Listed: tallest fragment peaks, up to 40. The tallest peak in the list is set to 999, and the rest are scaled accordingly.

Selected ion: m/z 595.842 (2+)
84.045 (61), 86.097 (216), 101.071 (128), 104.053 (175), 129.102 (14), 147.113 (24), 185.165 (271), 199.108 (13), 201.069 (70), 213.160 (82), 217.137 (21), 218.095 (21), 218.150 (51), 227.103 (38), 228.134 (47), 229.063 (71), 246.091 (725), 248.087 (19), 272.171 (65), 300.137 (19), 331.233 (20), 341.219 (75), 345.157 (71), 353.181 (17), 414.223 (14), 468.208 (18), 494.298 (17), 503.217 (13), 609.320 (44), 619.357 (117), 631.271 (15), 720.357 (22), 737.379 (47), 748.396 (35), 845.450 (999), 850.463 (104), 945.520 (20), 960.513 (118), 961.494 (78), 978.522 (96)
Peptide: LVQLQDYLAK - 99%
PTMs: none | Molecular formula: C55H91N13O16 | Calculated monoisotopic mass: 1189.6707 Da | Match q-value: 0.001 | Source protein: Uncharacterized protein (NEMVEDRAFT_v1g248130, A7SYQ0) | Location: 157-166 | Species: Nematostella vectensis | Residues the ladder does not order: L1-V2
Fragment matches:
* 84.045 = imm Q-NH3
* 86.097 = imm L/I
* 101.071 = imm Q
* 129.102 = y1-H2O
* 147.113 = y1
* 185.165 = a2
* 213.160 = b2
* 218.150 = y2
* 331.233 = y3
* 341.219 = b3
* 494.298 = y4
* 609.320 = y5
* 720.357 = y6-NH3
* 737.379 = y6
* 850.463 = y7
* 960.513 = y8-H2O
* 961.494 = y8-NH3
* 978.522 = y8

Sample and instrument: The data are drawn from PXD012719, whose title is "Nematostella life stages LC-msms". The biological material was derived from Nematostella vectensis. Proteins were subjected to digestion with trypsin. For these measurements the instrument was Q Exactive. Fragment m/z values are singly charged equivalents where a charge could be assigned, and as recorded otherwise.